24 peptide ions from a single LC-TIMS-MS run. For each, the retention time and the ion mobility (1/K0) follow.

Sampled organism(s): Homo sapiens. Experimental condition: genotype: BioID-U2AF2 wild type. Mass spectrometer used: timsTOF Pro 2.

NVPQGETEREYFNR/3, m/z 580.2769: 39.3 min, 1/K0 0.858
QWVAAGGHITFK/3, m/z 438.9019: 54.6 min, 1/K0 0.829
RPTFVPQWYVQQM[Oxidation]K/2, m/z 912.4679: 61.3 min, 1/K0 1.146
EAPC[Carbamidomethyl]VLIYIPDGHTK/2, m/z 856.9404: 70.1 min, 1/K0 1.151
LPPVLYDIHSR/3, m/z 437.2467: 60.0 min, 1/K0 0.783
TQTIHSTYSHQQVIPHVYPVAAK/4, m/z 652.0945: 49.8 min, 1/K0 1.021
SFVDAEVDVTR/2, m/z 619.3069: 59.0 min, 1/K0 0.946
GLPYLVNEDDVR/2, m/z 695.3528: 66.6 min, 1/K0 1.007
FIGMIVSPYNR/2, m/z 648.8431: 71.7 min, 1/K0 0.984
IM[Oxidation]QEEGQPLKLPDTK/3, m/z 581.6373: 49.6 min, 1/K0 0.905
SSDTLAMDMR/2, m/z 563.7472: 48.2 min, 1/K0 0.921
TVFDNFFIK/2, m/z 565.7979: 83.2 min, 1/K0 0.892
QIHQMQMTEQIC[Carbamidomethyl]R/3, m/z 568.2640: 42.6 min, 1/K0 0.830
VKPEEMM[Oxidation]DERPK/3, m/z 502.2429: 25.5 min, 1/K0 0.785
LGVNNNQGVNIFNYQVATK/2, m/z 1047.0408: 75.1 min, 1/K0 1.216
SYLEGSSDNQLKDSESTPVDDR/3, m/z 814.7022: 49.2 min, 1/K0 0.988
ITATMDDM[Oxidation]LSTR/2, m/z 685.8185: 48.7 min, 1/K0 0.988
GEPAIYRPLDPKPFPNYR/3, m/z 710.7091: 61.0 min, 1/K0 0.985
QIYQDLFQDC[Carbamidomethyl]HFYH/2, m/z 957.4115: 73.9 min, 1/K0 1.227
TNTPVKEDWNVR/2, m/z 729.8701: 41.5 min, 1/K0 1.025
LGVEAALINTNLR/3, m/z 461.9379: 72.9 min, 1/K0 0.831
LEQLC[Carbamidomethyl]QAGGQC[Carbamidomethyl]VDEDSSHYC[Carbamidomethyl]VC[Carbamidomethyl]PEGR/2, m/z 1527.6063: 55.5 min, 1/K0 1.400
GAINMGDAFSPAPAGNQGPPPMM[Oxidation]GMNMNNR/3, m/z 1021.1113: 76.1 min, 1/K0 1.052
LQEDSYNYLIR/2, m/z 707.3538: 61.8 min, 1/K0 1.050